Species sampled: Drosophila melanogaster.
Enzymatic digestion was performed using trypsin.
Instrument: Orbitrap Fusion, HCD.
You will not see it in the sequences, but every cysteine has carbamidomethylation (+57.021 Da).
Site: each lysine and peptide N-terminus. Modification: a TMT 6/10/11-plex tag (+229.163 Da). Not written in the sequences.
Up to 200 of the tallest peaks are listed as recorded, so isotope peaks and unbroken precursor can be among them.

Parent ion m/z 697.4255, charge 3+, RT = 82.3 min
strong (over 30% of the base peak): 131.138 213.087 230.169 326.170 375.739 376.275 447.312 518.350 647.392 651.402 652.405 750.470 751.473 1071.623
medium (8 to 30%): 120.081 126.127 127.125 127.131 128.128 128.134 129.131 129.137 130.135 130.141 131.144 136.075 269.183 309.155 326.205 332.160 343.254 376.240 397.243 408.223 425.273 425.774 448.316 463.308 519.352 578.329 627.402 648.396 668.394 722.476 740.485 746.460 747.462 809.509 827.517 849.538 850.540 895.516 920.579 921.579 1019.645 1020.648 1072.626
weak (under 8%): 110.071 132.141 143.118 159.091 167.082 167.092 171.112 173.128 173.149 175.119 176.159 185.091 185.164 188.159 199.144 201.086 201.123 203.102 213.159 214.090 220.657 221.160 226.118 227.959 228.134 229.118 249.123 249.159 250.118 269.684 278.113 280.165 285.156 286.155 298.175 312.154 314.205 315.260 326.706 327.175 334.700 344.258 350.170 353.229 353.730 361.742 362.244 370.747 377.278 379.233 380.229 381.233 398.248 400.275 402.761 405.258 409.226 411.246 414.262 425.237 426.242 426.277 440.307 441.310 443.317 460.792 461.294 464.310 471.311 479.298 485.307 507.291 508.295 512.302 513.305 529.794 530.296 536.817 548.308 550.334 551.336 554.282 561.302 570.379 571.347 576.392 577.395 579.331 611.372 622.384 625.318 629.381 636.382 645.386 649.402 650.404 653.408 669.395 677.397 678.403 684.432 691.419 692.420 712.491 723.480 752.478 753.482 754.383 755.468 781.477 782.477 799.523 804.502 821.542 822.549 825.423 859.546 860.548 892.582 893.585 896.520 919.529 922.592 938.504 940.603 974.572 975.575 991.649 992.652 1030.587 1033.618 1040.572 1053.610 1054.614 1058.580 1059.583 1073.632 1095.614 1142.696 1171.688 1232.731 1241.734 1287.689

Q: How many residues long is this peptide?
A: The peptide has 16 residues.

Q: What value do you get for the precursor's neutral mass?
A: From (m/z − 1.00728) × 3 we get 2089.255 Da.

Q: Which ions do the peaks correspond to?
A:
mz,ion
376.275,y1 +K
447.312,y2 +A
518.350,y3 +A
647.392,y4 +E
746.460,y5 +V
859.546,y6 +L
974.572,y7 +D
1071.623,y8 +P
1241.734,y10 +AV
343.254,b1 +L
440.307,b2 +P
651.402,b4 +PN
750.470,b5 +V
849.538,b6 +V
920.579,b7 +A
1019.645,b8 +V
629.381,y4-H2O
1053.610,y8-H2O
315.260,a1
722.476,a5
821.542,a6
892.582,a7
991.649,a8
691.419,prec-H2O+++
143.118,VA-CO internal
171.112,VA internal
185.091,PD-CO internal
185.164,LV-CO internal
199.144,VV internal
201.086,EA internal
201.123,DL-CO internal
213.087,PD internal
213.159,LV internal
229.118,DL internal
309.155,PPN internal
312.154,VPD internal
326.170,PDL internal
408.223,PPNV internal
425.237,VPDL internal
507.291,PPNVV internal
554.282,PDLVE internal
578.329,PPNVVA internal
625.318,PDLVEA internal
230.169,cleaved tag
126.127,tag reporter
127.125,tag reporter
127.131,tag reporter
128.128,tag reporter
128.134,tag reporter
129.131,tag reporter
129.137,tag reporter
130.135,tag reporter
130.141,tag reporter
131.138,tag reporter
131.144,tag reporter
132.141,tag reporter isotope
214.090,PD internal isotope
327.175,PDL internal isotope
344.258,b1 isotope
377.278,y1 isotope
409.226,PPNV internal isotope
426.242,VPDL internal isotope
441.310,b2 isotope
448.316,y2 isotope
508.295,PPNVV internal isotope
519.352,y3 isotope
579.331,PPNVVA internal isotope
648.396,y4 isotope
649.402,y4 2nd isotope
652.405,b4 isotope
653.408,b4 2nd isotope
723.480,a5 isotope
747.462,y5 isotope
751.473,b5 isotope
752.478,b5 2nd isotope
822.549,a6 isotope
850.540,b6 isotope
860.548,y6 isotope
893.585,a7 isotope
921.579,b7 isotope
975.575,y7 isotope
992.652,a8 isotope
1020.648,b8 isotope
1054.614,y8-H2O isotope
1072.626,y8 isotope
1073.632,y8 2nd isotope

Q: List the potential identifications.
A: LPPNVVAVPDLVEAAK, probability 99%